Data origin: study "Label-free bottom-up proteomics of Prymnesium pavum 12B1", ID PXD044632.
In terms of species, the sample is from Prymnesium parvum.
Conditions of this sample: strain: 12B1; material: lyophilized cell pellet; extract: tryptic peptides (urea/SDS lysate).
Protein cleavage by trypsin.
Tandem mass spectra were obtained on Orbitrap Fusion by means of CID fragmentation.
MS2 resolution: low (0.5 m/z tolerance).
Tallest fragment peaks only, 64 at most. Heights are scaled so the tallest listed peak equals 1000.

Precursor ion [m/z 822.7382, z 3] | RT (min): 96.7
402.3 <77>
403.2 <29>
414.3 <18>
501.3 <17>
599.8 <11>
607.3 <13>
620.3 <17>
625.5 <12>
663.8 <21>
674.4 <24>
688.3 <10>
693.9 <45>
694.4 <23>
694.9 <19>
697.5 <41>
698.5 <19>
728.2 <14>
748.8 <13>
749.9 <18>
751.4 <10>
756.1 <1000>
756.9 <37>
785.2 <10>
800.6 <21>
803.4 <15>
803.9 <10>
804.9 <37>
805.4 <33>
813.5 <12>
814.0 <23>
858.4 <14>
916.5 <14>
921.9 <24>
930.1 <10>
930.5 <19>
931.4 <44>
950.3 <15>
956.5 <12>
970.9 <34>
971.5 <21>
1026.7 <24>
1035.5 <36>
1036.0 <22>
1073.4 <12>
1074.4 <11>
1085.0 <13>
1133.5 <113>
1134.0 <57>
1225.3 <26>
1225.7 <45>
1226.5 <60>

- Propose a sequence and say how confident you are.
  #1 SLPVEVDDDGLKTM(ox)FEPYGPIK	0.99

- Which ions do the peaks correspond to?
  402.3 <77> y7^2
403.2 <29> unassigned
414.3 <18> unassigned
501.3 <17> unassigned
599.8 <11> unassigned
607.3 <13> unassigned
620.3 <17> unassigned
625.5 <12> unassigned
663.8 <21> y11^2
674.4 <24> y6
688.3 <10> unassigned
693.9 <45> unassigned
694.4 <23> unassigned
694.9 <19> unassigned
697.5 <41> unassigned
698.5 <19> unassigned
728.2 <14> unassigned
748.8 <13> unassigned
749.9 <18> unassigned
751.4 <10> unassigned
756.1 <1000> y20^3
756.9 <37> unassigned
785.2 <10> unassigned
800.6 <21> unassigned
803.4 <15> unassigned
803.9 <10> unassigned
804.9 <37> unassigned
805.4 <33> unassigned
813.5 <12> unassigned
814.0 <23> unassigned
858.4 <14> unassigned
916.5 <14> unassigned
921.9 <24> unassigned
930.1 <10> unassigned
930.5 <19> unassigned
931.4 <44> unassigned
950.3 <15> unassigned
956.5 <12> unassigned
970.9 <34> y17^2
971.5 <21> unassigned
1026.7 <24> unassigned
1035.5 <36> y18^2
1036.0 <22> unassigned
1073.4 <12> unassigned
1074.4 <11> unassigned
1085.0 <13> unassigned
1133.5 <113> y20^2
1134.0 <57> unassigned
1225.3 <26> unassigned
1225.7 <45> unassigned
1226.5 <60> unassigned

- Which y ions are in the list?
  y6, y7, y11, y17, y18 and y20.